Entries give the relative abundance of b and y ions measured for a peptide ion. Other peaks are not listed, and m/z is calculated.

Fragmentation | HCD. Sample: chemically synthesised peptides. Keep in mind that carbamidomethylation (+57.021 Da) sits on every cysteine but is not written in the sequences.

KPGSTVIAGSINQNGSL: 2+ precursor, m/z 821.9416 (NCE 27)
1) 132.102 = 6 = y1
2) 219.134 = 18 = y2
3) 226.155 = 15 = b2
4) 283.176 = 9 = b3
5) 390.198 = 15 = y4
6) 471.256 = 9 = b5
7) 518.257 = 12 = y5
8) 570.325 = 39 = b6
9) 627.346 = 39 = b13^2+
10) 632.300 = 21 = y6
11) 683.409 = 76 = b7
12) 684.367 = 21 = b14^2+
13) 712.878 = 33 = b15^2+
14) 754.446 = 55 = b8
15) 811.467 = 18 = b9
16) 889.437 = 9 = y9
17) 898.499 = 52 = b10
18) 1011.583 = 100 = b11
19) 1125.626 = 58 = b12
20) 1253.685 = 42 = b13

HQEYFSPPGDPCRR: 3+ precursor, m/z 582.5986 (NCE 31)
1) 175.119 = 13 = y1
2) 266.125 = 23 = b2
3) 294.655 = 100 = y4^2+
4) 395.167 = 8 = b3
5) 477.732 = 21 = y8^2+
6) 521.248 = 11 = y9^2+
7) 558.231 = 5 = b4
8) 588.303 = 42 = y4
9) 594.783 = 9 = y10^2+
10) 676.314 = 28 = y11^2+
11) 705.299 = 7 = b5
12) 740.836 = 53 = y12^2+
13) 792.331 = 10 = b6
14) 804.865 = 44 = y13^2+
15) 1158.485 = 11 = b10

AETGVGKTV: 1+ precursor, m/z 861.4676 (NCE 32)
1) 201.087 = 30 = b2
2) 219.134 = 17 = y2
3) 302.135 = 15 = b3
4) 347.229 = 47 = y3
5) 359.156 = 78 = b4
6) 404.250 = 98 = y4
7) 458.225 = 60 = b5
8) 503.319 = 19 = y5
9) 515.246 = 29 = b6
10) 560.340 = 33 = y6
11) 643.341 = 42 = b7
12) 661.388 = 58 = y7
13) 744.389 = 100 = b8
14) 790.430 = 6 = y8

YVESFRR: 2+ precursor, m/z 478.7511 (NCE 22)
1) 175.119 = 68 = y1
2) 263.139 = 67 = b2
3) 283.164 = 100 = y4^2+
4) 331.220 = 4 = y2
5) 347.685 = 34 = y5^2+
6) 392.182 = 9 = b3
7) 397.219 = 24 = y6^2+
8) 565.320 = 21 = y4
9) 694.363 = 55 = y5
10) 782.383 = 49 = b6

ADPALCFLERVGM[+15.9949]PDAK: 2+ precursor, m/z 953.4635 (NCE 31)
1) 147.113 = 8 = y1
2) 218.150 = 31 = y2
3) 284.124 = 16 = b3
4) 355.161 = 19 = b4
5) 430.230 = 32 = y4
6) 468.245 = 14 = b5
7) 577.265 = 2 = y5
8) 628.276 = 5 = b6
9) 634.286 = 6 = y6
10) 719.844 = 7 = y12^2+
11) 733.355 = 3 = y7
12) 775.344 = 2 = b7
13) 776.387 = 5 = y13^2+
14) 787.379 = 3 = b14^2+
15) 860.431 = 100 = y15^2+
16) 888.428 = 2 = b8
17) 889.456 = 9 = y8
18) 917.945 = 2 = y16^2+
19) 1018.499 = 8 = y9
20) 1131.583 = 6 = y10
21) 1173.572 = 6 = b10
22) 1272.641 = 5 = b11
23) 1278.651 = 8 = y11
24) 1329.662 = 3 = b12
25) 1438.682 = 11 = y12
26) 1476.697 = 8 = b13
27) 1688.777 = 3 = b15

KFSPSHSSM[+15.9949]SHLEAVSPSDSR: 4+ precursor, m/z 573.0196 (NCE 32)
1) 175.119 = 4 = y1
2) 262.151 = 74 = y2
3) 276.171 = 2 = b2
4) 281.135 = 45 = y5^2+
5) 324.651 = 15 = y6^2+
6) 342.677 = 3 = b6^2+
7) 363.203 = 2 = b3
8) 377.178 = 8 = y3
9) 410.517 = 12 = b11^3+
10) 448.212 = 7 = b12^3+
11) 460.255 = 2 = b4
12) 464.210 = 31 = y4
13) 491.226 = 34 = b13^3+
14) 503.227 = 6 = b9^2+
15) 514.905 = 44 = b14^3+
16) 547.287 = 3 = b5
17) 561.263 = 100 = y5
18) 576.939 = 6 = b16^3+
19) 615.272 = 26 = b11^2+
20) 642.959 = 11 = y18^3+
21) 648.295 = 91 = y6
22) 671.814 = 8 = b12^2+
23) 671.969 = 5 = y19^3+
24) 720.992 = 10 = y20^3+
25) 736.335 = 25 = b13^2+
26) 747.363 = 27 = y7
27) 759.846 = 7 = y14^2+
28) 771.378 = 5 = b7
29) 771.854 = 44 = b14^2+
30) 803.362 = 10 = y15^2+
31) 818.400 = 36 = y8
32) 821.388 = 14 = b15^2+
33) 864.904 = 2 = b16^2+
34) 947.443 = 26 = y9

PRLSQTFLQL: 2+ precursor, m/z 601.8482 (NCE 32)
1) 132.102 = 23 = y1
2) 254.161 = 9 = b2
3) 260.160 = 23 = y2
4) 342.195 = 12 = b6^2+
5) 373.245 = 7 = y3
6) 415.730 = 22 = b7^2+
7) 454.277 = 4 = b4
8) 472.272 = 15 = b8^2+
9) 536.301 = 10 = b9^2+
10) 582.336 = 19 = b5
11) 683.383 = 40 = b6
12) 830.452 = 100 = b7
13) 943.536 = 98 = b8
14) 1071.595 = 19 = b9

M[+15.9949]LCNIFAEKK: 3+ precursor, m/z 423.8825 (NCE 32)
1) 138.108 = 2 = y2^2+
2) 147.113 = 14 = y1
3) 238.147 = 7 = y4^2+
4) 261.127 = 22 = b2
5) 275.208 = 53 = y2
6) 311.682 = 12 = y5^2+
7) 368.224 = 3 = y6^2+
8) 404.250 = 17 = y3
9) 421.157 = 18 = b3
10) 425.245 = 1 = y7^2+
11) 475.287 = 100 = y4
12) 505.260 = 10 = y8^2+
13) 535.200 = 30 = b4
14) 561.802 = 2 = y9^2+
15) 622.356 = 75 = y5
16) 648.284 = 18 = b5
17) 735.440 = 5 = y6
18) 849.483 = 4 = y7
19) 1009.514 = 1 = y8